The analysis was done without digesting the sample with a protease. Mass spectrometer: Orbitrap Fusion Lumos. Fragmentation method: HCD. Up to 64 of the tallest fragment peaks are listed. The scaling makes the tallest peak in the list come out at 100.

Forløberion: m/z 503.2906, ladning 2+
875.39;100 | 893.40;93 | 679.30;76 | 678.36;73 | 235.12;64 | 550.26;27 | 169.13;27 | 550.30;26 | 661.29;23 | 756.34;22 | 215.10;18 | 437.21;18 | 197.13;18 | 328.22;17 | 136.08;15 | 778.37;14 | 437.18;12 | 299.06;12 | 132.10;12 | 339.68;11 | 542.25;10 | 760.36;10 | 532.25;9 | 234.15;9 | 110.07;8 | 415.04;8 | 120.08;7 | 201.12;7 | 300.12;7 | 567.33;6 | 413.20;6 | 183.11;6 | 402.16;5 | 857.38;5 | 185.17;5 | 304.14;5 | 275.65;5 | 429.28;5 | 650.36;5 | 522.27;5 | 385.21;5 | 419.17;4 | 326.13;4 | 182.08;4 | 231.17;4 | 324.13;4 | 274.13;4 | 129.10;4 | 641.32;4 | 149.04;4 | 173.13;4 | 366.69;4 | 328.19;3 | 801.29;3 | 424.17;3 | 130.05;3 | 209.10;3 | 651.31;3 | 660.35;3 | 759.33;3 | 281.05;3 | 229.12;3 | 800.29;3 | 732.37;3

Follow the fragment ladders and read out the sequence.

Precursor (2+) at m/z 503.2906: neutral mass 1004.567 Da.

y ladder, starting at 19.018 for water plus a proton, read from the C-terminus:
y1 132.10: +113.08 = L/I
y2 231.17: +99.07 = V
y3 328.22: +97.05 = P
What is left from the last y ion to MH+: 677.35 = a gap (residues unknown)

The b ladder begins at 1.007 (a proton) and is read from the N-terminus:
b2 209.10: +208.09 = perhaps A + H (order unknown)
b3 324.13: +115.03 = D
b4 437.21: +113.08 = L/I
b5 550.30: +113.09 = L/I
b6 678.36: +128.06 = Q
The last b ion falls 309.20 short of MH+ minus water, which corresponds to a gap (residues unknown)

Putting the steps together: [208.09 Da]DLLQPVL. This is not a full sequence. Mass does not tell L from I, so L stands for either.

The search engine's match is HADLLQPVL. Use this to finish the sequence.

The gap of 208.09 is HA, calculated 208.096.
The whole peptide comes to 1004.565 Da, against 1004.567 measured.

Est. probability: 0.99
What each peak is: 678.36 is b6 | 550.30 is b5 | 437.21 is b4 | 328.22 is y3 | 132.10 is y1 | 339.68 is b6++ | 110.07 is immonium H | 275.65 is b5++ | 650.36 is a6 | 231.17 is y2 | 324.13 is b3 | 209.10 is b2 | 660.35 is b6-H2O